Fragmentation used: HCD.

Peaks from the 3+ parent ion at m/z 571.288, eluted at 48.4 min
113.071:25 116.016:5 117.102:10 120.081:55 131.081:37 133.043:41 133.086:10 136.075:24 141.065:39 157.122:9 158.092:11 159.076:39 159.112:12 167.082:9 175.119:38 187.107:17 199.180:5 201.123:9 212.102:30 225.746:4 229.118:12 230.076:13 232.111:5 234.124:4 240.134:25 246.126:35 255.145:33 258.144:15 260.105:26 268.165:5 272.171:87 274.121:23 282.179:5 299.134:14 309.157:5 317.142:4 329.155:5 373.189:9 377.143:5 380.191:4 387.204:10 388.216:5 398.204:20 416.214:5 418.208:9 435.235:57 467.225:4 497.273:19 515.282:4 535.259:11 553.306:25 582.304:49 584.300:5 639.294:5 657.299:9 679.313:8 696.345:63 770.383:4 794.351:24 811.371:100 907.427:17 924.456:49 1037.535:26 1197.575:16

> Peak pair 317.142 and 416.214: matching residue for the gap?
Gap 99.072: valine (V), residue mass 99.068.

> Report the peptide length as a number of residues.
Its length is 15 residues.

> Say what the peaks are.
120.081,Imm-F
131.081,a2
133.043,Imm-C(cam)
136.075,Imm-Y
141.065,b2-H2O
158.092,y1-NH3
159.076,b2
159.112,int(SV-CO)
175.119,y1
187.107,int(SV)
201.123,int(LN[+0.9840]-CO)
212.102,b3-H2O
229.118,int(LN[+0.9840])
230.076,int(N[+0.9840]N)
232.111,int(VC[+57.0215]-CO)
240.134,int(ASV-H2O)
246.126,int(C[+57.0215]L-CO)
255.145,y2-NH3
258.144,int(ASV)
260.105,int(VC[+57.0215])
272.171,y2
274.121,int(C[+57.0215]L)
299.134,b4-H2O
317.142,b4
373.189,int(VC[+57.0215]L)
377.143,int(N[+0.9840]NF)
387.204,int(C[+57.0215]LL)
388.216,a5
398.204,b5-H2O
416.214,b5
418.208,y3-NH3
435.235,y3
497.273,b6-H2O
515.282,b6
582.304,y4
657.299,b7-H2O
679.313,y5-NH3
696.345,y5
770.383,b8-H2O
794.351,y6-NH3
811.371,y6
907.427,y7-NH3
924.456,y7
1037.535,y8
1197.575,y9

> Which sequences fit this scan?
GTASVVC[+57.0215]LLN[+0.9840]NFYPR
P(correct): 98%

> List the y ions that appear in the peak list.
y1, y2, y3, y4, y5, y6, y7, y8 and y9.

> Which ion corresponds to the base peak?
Assignment for m/z 811.371: y6, i.e. the last 6 residues (NNFYPR), charge 1+.

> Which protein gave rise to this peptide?
Immunoglobulin kappa constant (IGKC, P01834), residues 21 to 35 (other genes whose proteins hold it: 1).